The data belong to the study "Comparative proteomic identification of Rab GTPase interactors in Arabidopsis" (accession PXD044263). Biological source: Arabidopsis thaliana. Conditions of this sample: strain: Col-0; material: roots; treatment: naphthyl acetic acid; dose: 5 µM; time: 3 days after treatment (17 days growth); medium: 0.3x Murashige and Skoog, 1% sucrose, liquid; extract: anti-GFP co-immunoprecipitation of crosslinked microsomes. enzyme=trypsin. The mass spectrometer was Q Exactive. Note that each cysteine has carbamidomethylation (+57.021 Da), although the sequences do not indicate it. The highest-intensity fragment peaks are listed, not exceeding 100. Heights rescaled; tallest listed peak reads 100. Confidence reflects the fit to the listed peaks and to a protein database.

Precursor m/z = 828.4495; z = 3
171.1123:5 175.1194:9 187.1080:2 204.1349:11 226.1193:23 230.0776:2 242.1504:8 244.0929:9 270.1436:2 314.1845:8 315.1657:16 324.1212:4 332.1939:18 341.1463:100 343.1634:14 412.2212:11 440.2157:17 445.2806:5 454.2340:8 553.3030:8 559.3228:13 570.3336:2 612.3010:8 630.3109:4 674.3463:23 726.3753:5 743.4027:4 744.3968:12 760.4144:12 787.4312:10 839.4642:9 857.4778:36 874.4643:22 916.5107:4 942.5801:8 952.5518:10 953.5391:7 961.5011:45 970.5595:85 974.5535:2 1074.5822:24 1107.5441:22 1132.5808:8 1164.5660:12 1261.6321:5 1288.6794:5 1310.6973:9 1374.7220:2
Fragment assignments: {"y2-NH3": 187.1080, "y2": 204.1349, "internal PQ": 226.1193, "internal DN": 230.0776, "internal IQ": 242.1504, "internal QD": 244.0929, "y3-H2O": 314.1845, "y3-NH3": 315.1657, "y3": 332.1939, "internal PQD": 341.1463, "internal DVQ": 343.1634, "internal PQDV": 440.2157, "y4": 445.2806, "internal LPQD": 454.2340, "b5-NH3": 553.3030, "y5": 559.3228, "b5": 570.3336, "y6": 674.3463, "b7-H2O": 726.3753, "b7": 744.3968, "y7": 787.4312, "b8-H2O": 839.4642, "b8": 857.4778, "y8": 874.4643, "b9-H2O": 952.5518, "b9-NH3": 953.5391, "y9": 961.5011, "b9": 970.5595, "y10": 1074.5822, "y12": 1288.6794, "b12": 1310.6973}
Peptide candidates:
#1 KVDVQSSILPQDVLSSIDNIQGK: 0.99
Modifications: none
Elemental formula: C107H183N29O38
Precursor error: -0.5 ppm
Share of listed intensity explained: 82%
Order not shown by the fragments: K1-Q5, P10-Q11, G22-K23